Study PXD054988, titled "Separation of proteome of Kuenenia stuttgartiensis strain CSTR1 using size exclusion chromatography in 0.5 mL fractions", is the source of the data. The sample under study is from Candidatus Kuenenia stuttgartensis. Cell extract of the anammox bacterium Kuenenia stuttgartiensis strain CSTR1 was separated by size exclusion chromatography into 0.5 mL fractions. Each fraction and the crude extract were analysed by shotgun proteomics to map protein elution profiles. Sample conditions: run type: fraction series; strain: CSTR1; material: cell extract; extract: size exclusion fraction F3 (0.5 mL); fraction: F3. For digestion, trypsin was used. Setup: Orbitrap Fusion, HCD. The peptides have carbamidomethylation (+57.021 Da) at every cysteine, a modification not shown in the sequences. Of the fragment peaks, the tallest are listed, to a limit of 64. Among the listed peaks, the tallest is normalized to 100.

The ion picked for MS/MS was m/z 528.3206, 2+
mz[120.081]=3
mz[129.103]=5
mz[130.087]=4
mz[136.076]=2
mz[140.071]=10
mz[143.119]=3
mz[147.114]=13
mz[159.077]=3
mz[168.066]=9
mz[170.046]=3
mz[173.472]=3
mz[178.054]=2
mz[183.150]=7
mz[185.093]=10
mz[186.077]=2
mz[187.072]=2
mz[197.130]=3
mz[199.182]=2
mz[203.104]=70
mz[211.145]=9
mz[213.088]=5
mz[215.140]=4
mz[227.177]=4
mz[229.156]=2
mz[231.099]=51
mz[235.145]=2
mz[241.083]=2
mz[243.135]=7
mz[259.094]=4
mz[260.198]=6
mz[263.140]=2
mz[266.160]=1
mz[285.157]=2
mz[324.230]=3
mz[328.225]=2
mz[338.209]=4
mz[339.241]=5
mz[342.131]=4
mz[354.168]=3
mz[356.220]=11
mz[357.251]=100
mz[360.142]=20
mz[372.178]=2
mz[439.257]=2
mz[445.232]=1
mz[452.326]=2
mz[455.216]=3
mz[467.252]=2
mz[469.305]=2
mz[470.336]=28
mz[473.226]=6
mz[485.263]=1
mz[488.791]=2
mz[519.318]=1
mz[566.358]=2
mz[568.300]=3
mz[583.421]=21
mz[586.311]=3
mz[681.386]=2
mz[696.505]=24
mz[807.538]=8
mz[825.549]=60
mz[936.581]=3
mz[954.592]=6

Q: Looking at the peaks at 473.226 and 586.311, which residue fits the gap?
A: The residue mass of leucine or isoleucine (L/I) is 113.084, which matches the gap of 113.085.

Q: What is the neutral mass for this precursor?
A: It is 1054.627 Da, since (m/z − 1.00728) × 2 gives that value.

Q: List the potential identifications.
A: TEELLLPLK
P(correct): 0.99

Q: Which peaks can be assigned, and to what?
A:
147.11 → y1 +K
260.20 → y2 +L
357.25 → y3 +P
470.34 → y4 +L
583.42 → y5 +L
696.51 → y6 +L
825.55 → y7 +E
954.59 → y8 +E
231.10 → b2 +TE
360.14 → b3 +E
473.23 → b4 +L
586.31 → b5 +L
129.10 → y1-H2O
130.09 → y1-NH3
339.24 → y3-H2O
452.33 → y4-H2O
807.54 → y7-H2O
936.58 → y8-H2O
213.09 → b2-H2O
342.13 → b3-H2O
455.22 → b4-H2O
568.30 → b5-H2O
681.39 → b6-H2O
203.10 → a2
445.23 → a4
519.32 → precursor-H2O++
183.15 → LP-CO internal
199.18 → LL-CO internal
211.15 → LP internal
215.14 → EL-CO internal
227.18 → LL internal
241.08 → EE-H2O internal
243.14 → EL internal
259.09 → EE internal
324.23 → LLP internal
338.21 → ELL-H2O internal
354.17 → EEL-H2O internal
356.22 → ELL internal
372.18 → EEL internal
469.31 → ELLL internal
485.26 → EELL internal

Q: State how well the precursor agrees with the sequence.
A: We calculate m/z 528.3210, so the error is -0.7 ppm.